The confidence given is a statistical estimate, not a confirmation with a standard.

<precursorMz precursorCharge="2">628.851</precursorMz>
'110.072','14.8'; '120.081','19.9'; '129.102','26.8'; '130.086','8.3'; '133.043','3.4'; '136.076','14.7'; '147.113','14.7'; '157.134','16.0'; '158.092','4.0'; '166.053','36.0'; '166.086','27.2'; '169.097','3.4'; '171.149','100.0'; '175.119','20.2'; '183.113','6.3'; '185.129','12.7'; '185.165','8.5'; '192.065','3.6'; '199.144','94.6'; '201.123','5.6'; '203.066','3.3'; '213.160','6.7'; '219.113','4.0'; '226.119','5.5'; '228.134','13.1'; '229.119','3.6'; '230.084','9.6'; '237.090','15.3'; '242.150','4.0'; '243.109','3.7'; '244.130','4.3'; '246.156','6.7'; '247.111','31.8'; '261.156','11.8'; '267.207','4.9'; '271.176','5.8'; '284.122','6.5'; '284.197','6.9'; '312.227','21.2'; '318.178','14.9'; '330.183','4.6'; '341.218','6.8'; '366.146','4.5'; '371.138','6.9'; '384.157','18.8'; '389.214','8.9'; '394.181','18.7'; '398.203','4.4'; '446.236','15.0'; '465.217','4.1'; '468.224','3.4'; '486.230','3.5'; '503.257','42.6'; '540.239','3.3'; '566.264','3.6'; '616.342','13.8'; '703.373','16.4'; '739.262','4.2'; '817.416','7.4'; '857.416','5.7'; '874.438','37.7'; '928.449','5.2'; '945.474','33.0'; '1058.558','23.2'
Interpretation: VVLAGNSLGGAGNK (prob. 99%)
Modified residues: none
Chemical formula: C53H93N17O18
Matched intensity: 65%
Bond coverage: 12 of 13
Fragment matches: 171.149 a2+ | 199.144 b2+ | 503.257 y6+ | 874.438 y10+ | 945.474 y11+ | 129.102 y1-H2O+ | 1058.558 y12+ | 312.227 b3+ | 703.373 y8+ | 157.134 internal LA-CO | 446.236 y5+ | 318.178 y3+ | 147.113 y1+ | 616.342 y7+ | 228.134 internal LGG | 185.129 internal LA | 261.156 y2+ | 389.214 y4+ | 185.165 internal VL-CO | 130.086 y1-NH3+ | 817.416 y9+ | 284.197 internal VLA | 341.218 internal VLAG | 213.160 internal VL | 183.113 internal SL-H2O | 857.416 y10-NH3+ | 201.123 internal SL | 928.449 y11-NH3+ | 244.130 y2-NH3+ | 242.150 internal LAG | 243.109 internal AGN | 486.230 y6-NH3+

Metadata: Organisms in this study: Spodoptera frugiperda and Trichoplusia ni. The digestion used trypsin. Note that fragments of known charge are reported as if singly charged.